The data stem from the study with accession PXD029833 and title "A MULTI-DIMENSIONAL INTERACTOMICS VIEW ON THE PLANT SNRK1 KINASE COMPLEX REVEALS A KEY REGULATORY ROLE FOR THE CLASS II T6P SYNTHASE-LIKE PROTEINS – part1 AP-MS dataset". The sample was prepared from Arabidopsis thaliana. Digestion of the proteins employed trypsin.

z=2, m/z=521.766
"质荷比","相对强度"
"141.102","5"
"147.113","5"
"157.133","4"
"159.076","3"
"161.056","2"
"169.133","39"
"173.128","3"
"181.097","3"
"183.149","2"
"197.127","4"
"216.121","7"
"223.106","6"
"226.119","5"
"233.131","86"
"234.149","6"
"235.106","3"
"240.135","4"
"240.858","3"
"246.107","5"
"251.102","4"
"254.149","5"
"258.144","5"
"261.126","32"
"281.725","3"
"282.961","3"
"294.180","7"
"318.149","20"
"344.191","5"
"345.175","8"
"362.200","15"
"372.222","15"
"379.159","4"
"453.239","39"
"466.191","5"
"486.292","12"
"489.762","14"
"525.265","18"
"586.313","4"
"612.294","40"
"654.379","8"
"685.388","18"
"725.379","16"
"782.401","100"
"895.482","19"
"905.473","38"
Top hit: M[Oxidation]LGLSYQSK (confidence 0.99)
Modifications: oxidation on M1 | Elemental formula: C45H75N11O15S | Calculated mass: 1041.5165 Da | Explained intensity: 64% | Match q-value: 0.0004 | Source protein: Alpha,alpha-trehalose-phosphate synthase [UDP-forming] 5 (TPS5, O23617) | Location: 276-284 | Species: Arabidopsis thaliana | Residues the ladder does not order: none
Fragment annotation: 147.113 is y1, 197.127 is b2-CH4SO, 223.106 is internal-SY-CO, 233.131 is a2, 234.149 is y2, 240.135 is internal-GLS-H2O, 251.102 is internal-SY, 254.149 is b3-CH4SO, 258.144 is internal-GLS, 261.126 is b2, 318.149 is b3, 344.191 is y3-H2O, 345.175 is y3-NH3, 362.200 is y3, 379.159 is internal-SYQ, 466.191 is internal-SYQS, 489.762 is parent-CH4SO++, 525.265 is y4, 612.294 is y5, 725.379 is y6, 782.401 is y7, 895.482 is y8